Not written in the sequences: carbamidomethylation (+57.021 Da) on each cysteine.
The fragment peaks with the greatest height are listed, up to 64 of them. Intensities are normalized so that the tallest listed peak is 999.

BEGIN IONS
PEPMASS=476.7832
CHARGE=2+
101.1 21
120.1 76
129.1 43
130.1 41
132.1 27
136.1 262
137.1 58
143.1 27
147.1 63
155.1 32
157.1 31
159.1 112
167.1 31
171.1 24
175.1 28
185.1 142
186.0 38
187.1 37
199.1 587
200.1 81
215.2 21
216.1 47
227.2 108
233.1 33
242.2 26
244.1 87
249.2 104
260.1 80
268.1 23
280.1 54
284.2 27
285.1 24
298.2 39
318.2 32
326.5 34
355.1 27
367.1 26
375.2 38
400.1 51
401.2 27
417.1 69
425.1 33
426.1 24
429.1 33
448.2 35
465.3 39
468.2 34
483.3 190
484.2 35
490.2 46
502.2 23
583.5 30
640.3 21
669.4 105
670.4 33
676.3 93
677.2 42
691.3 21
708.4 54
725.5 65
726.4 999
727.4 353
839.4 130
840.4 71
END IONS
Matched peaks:
mz,ion
185.1,y1+
298.2,y2+
483.3,y4+
669.4,y5+
726.4,y6+
839.4,y7+
227.2,b2+
284.2,b3+
167.1,y1-H2O+
465.3,y4-H2O+
708.4,y6-H2O+
199.1,a2+
159.1,immonium W
484.2,y4+ isotope
670.4,y5+ isotope
727.4,y6+ isotope
840.4,y7+ isotope
Match: LIGWGQIR[+10.0083] [99%]
Monoisotopic mass: 951.5530 Da; Measured neutral mass: 951.552 Da

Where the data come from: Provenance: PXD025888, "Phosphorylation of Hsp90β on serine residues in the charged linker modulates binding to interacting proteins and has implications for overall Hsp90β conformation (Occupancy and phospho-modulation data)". Biological source: Homo sapiens. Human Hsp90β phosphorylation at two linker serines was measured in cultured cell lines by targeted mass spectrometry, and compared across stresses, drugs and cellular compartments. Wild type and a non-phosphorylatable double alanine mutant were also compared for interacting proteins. Mass spectrometer: Orbitrap Fusion. Fragment m/z values are accurate only to about 0.5.